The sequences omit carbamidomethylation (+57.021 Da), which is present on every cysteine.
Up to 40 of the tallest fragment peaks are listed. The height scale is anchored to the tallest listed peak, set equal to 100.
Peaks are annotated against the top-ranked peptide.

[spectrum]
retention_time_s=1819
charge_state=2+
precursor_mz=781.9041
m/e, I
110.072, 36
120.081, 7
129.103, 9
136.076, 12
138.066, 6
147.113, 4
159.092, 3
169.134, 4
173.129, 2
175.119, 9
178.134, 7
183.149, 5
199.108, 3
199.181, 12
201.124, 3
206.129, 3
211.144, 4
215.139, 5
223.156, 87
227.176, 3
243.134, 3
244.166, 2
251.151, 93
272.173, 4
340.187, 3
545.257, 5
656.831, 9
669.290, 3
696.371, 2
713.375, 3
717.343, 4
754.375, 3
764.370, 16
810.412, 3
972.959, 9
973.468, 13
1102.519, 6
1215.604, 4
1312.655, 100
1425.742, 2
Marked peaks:
| m/z | ion |
|---|---|
| 175.119 | y1 +R |
| 696.371 | y6 |
| 810.412 | y7 +N |
| 973.468 | y8 +Y |
| 1102.519 | y9 +E |
| 1215.604 | y10 +L |
| 1312.655 | y11 +P |
| 656.831 | y11++ |
| 1425.742 | y12 +L |
| 713.375 | y12++ |
| 251.151 | b2 +HL |
| 223.156 | a2 |
| 183.149 | internal-LP-CO |
| 211.144 | internal-LP |
| 215.139 | internal-LE-CO |
| 243.134 | internal-LE |
| 340.187 | internal-PLE |
| 110.072 | immonium H |
| 136.076 | immonium Y |
Likeliest peptide: HLPLEYNSALYSR
Reliability: confident
Modifications: none
Molecular formula: C71H107N19O21
Theoretical neutral mass: 1561.7889 Da
Mass error: +3.0 ppm
Matched intensity: 78%
Bonds covered: 8 of 12
Stretches of unproven order: S8-S12

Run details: The specimen is from Homo sapiens. The sample: material: blood plasma. Which fragmentation method? HCD.